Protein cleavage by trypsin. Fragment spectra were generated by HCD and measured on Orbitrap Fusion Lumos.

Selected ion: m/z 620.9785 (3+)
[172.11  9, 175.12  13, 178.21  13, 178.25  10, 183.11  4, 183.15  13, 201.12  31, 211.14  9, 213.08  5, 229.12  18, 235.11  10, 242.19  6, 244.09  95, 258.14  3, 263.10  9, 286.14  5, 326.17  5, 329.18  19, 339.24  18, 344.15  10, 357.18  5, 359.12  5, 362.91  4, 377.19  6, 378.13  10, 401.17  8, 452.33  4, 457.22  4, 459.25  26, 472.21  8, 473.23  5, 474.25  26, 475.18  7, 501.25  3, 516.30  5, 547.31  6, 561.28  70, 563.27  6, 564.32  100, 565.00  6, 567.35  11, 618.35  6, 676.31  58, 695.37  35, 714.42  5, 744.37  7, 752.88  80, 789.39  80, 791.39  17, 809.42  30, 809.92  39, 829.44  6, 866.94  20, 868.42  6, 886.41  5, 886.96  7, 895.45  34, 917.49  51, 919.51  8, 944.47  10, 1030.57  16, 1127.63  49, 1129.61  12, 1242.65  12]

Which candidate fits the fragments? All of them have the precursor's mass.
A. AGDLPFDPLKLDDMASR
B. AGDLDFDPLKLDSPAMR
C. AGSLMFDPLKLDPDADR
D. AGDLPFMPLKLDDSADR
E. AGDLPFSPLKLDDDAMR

Pick B, AGDLDFDPLKLDSPAMR. Series b and y, matched ions: 7 for A, 20 for B, 4 for C, 7 for D and 8 for E.

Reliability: 99%
Explained peaks: 564.32 = y10(2+), 244.09 = b3, 789.39 = y7, 752.88 = y13(2+), 561.28 = y5, 676.31 = y6, 917.49 = y8, 1127.63 = y10, 809.92 = y14(2+) 13C, 695.37 = y12(2+), 895.45 = y16(2+), 809.42 = y14(2+), 474.25 = y4, 459.25 = y8(2+), 866.94 = y15(2+), 329.18 = a4, 339.24 = int PLK, 229.12 = y4-NH3(2+), 1030.57 = y9, 183.15 = int PL-CO, 175.12 = y1, 1242.65 = y11, 344.15 = int DLD, 378.13 = int DFD, 211.14 = int PL, 472.21 = b5, 401.17 = int GDLD, 744.37 = y13-NH3(2+), 475.18 = int DFDP, 242.19 = int LK, 377.19 = y3, 357.18 = b4, 286.14 = int GDL, 452.33 = int PLKL